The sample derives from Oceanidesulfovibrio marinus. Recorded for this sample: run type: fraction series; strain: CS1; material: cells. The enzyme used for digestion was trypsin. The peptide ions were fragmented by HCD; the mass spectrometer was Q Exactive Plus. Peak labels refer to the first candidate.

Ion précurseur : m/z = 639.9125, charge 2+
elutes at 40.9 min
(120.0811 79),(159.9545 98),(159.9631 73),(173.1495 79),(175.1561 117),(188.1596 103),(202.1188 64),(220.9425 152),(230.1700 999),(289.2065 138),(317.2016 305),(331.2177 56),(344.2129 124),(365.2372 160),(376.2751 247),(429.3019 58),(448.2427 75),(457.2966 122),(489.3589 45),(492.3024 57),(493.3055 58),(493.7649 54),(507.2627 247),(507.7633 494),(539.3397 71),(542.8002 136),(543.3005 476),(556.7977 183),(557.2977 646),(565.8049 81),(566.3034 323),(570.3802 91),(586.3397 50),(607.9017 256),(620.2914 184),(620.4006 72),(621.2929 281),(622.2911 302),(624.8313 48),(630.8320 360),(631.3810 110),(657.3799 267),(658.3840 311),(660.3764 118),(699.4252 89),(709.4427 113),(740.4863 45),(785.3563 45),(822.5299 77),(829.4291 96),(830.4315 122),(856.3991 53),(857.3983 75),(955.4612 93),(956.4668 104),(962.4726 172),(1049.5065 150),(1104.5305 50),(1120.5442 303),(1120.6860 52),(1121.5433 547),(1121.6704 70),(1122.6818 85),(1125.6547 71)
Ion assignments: 376.2751: y1 +K[TMT6plex]; 539.3397: y2 +Y; 709.4427: y4 +AV; 822.5299: y5 +L; 344.2129: b1 +[TMT6plex]-N; 457.2966: b2 +L; 570.3802: b3 +L; 740.4863: b5 +AV; 620.4006: y3-H2O; 429.3019: a2; 230.1700: intact tag
First choice: [TMT6plex]-NLLAVYK[TMT6plex]
Probability: 90%
Alternative assignments: none close
Modified residues: a TMT 6/10/11-plex tag on the N-terminus and a TMT 6/10/11-plex tag on K7; Mass error: -0.7 ppm; Bond coverage: 5 of 6; From protein: Chaperone protein HtpG (htpG, A0ABX6NKX9); Protein positions: 587-593; Organism: Oceanidesulfovibrio marinus; Order not fixed by the main ion series: A4-V5